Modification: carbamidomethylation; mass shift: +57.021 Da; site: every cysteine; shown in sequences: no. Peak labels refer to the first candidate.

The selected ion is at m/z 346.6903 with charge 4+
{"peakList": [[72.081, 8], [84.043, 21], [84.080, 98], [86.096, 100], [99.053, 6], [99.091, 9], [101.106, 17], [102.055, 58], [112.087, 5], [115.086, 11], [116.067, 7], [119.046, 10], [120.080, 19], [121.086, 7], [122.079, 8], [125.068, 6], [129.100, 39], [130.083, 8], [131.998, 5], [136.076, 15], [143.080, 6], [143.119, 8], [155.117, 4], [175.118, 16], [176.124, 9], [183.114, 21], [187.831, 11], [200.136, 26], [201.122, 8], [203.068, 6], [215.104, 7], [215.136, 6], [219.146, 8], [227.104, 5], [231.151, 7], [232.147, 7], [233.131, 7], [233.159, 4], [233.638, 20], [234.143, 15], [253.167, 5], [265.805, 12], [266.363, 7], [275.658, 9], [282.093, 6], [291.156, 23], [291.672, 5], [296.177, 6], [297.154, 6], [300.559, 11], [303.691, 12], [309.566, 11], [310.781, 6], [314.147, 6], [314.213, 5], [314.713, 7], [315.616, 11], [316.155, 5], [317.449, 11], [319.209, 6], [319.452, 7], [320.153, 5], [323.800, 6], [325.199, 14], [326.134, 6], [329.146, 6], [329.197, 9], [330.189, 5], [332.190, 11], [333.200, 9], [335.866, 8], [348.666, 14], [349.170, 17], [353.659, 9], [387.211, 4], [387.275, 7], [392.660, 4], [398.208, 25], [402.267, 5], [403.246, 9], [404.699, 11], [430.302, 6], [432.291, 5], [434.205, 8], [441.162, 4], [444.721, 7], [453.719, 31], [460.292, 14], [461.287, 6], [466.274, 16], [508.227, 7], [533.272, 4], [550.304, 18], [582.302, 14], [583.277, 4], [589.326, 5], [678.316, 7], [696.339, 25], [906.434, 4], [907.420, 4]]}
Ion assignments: imm(V) = 72.081 | imm(E-H2O) = 84.043 | imm(K-NH3) = 84.080 | imm(L/I) = 86.096 | a1 = 101.106 | imm(E) = 102.055 | imm(R-NH3) = 112.087 | imm(F) = 120.080 | imm(Y) = 136.076 | y1 = 175.118 | b2-NH3 = 183.114 | b2 = 200.136 | y3++ = 233.638 | y6+++ = 265.805 | y4++ = 291.156 | a3 = 319.209 | b3-H2O = 329.197 | y5++ = 348.666 | y6++ = 398.208 | y7-H2O++ = 453.719 | b4 = 460.292 | y3 = 466.274 | b5 = 589.326 | y5-H2O = 678.316 | y5 = 696.339 | y7-H2O = 906.434 | y7-NH3 = 907.420
Hits:
* KAFLEVDDYKR, 0.99
Mods: none
Chemical formula: C63H98N16O19
Calculated monoisotopic mass: 1382.7194 Da
Backbone bonds with an ion: 7 of 10
Protein's organism: Haloferax mediterranei
Observed mass: 1382.732 Da
Order taken from the database: K1-A2, F3-L4, Y9-K10

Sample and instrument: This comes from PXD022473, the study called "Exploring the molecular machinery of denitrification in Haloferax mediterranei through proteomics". The sample derives from Haloferax mediterranei ATCC 33500. Conditions of this sample: strain: R-4 (ATCC 33500); material: membrane fraction (detergent micelles); genotype: wild type; treatment: anaerobic with 50 mM nitrate (denitrifying); time: 6 days anaerobic incubation; medium: 20% salt water with 0.5% yeast extract; extract: Triton X-100 solubilised membrane proteins; method: reversed-phase peptide LC, positive ESI QTOF, Auto MS/MS. Proteolysis was carried out with trypsin. The fragmentation method was CID.